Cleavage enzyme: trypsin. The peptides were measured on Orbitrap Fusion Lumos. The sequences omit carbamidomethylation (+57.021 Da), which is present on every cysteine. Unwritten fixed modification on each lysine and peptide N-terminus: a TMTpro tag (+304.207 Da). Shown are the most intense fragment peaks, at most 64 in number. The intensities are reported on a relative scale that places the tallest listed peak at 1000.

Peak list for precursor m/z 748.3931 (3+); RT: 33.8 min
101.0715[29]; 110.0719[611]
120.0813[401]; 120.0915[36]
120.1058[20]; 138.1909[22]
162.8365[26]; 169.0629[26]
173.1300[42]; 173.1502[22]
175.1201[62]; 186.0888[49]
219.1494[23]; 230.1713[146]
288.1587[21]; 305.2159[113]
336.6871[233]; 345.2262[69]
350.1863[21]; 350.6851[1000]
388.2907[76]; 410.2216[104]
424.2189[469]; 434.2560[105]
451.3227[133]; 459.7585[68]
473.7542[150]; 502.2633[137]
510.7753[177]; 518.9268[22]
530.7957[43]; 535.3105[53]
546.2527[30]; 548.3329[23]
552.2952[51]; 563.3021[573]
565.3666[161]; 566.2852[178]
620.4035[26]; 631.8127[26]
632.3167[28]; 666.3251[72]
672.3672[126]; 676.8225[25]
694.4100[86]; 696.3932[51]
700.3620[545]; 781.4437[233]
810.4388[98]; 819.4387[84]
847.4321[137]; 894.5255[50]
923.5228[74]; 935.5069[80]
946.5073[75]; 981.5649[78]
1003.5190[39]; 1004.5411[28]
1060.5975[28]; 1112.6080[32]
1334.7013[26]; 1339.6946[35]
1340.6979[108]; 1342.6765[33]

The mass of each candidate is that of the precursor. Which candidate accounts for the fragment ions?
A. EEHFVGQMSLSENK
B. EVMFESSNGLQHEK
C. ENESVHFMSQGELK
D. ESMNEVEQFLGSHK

The answer is A. Count the b and y ions that match: 18 for A, 2 for B, 2 for C and 2 for D.

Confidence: confident, 99%
Fragment annotation:
ion	m/z
y1	451.3227
y2	565.3666
y3	694.4100
y4	781.4437
y5	894.5255
y6	981.5649
y7	1112.6080
b1	434.2560
b2	563.3021
b3	700.3620
b3 2+	350.6851
b4	847.4321
b4 2+	424.2189
b5	946.5073
b5 2+	473.7542
b6	1003.5190
b6 2+	502.2633
b8 2+	631.8127
y2-NH3	548.3329
b9-H2O 2+	666.3251
a2	535.3105
a3	672.3672
a4	819.4387
int GQ	186.0888
int SLS	288.1587
imm. Q	101.0715
imm. H	110.0719
imm. F	120.0813
cleaved tag	305.2159
b8 2+ iso1	632.3167